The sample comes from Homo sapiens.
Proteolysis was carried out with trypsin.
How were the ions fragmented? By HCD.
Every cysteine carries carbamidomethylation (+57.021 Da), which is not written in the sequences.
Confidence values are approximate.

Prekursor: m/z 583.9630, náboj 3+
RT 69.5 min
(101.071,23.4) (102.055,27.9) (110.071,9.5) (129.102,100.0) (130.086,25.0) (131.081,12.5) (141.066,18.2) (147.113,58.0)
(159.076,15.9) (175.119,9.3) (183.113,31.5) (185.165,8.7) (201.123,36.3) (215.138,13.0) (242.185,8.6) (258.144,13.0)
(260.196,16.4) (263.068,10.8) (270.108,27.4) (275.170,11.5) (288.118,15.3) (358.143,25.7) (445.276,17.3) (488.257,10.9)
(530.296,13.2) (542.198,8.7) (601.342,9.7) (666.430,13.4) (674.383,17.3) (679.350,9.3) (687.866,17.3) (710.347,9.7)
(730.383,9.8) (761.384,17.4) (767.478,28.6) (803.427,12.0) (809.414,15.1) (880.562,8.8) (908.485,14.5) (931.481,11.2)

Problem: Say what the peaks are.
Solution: 147.11 y1, 275.17 y2, 445.28 y4, 674.38 y6, 803.43 y7, 931.48 y8, 530.30 y9^2, 687.87 y12^2, 761.38 y13^2, 129.10 y1-H2O, 130.09 y1-NH3, 258.14 y2-NH3, 679.35 y12-NH3^2, 358.14 b3-H2O, 102.06 a1, 201.12 a2, 242.19 int LK, 263.07 int M[Oxidation]D, 101.07 Imm-Q

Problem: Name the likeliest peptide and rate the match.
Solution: EVM[Oxidation]DSLKQETQGLQK
How sure: 0.99

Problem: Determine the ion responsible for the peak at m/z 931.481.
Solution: m/z 931.481 represents y8, namely the last 8 residues (QETQGLQK), charge 1+.

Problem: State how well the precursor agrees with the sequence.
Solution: The theoretical m/z is 583.9611, which gives an error of +3.3 ppm.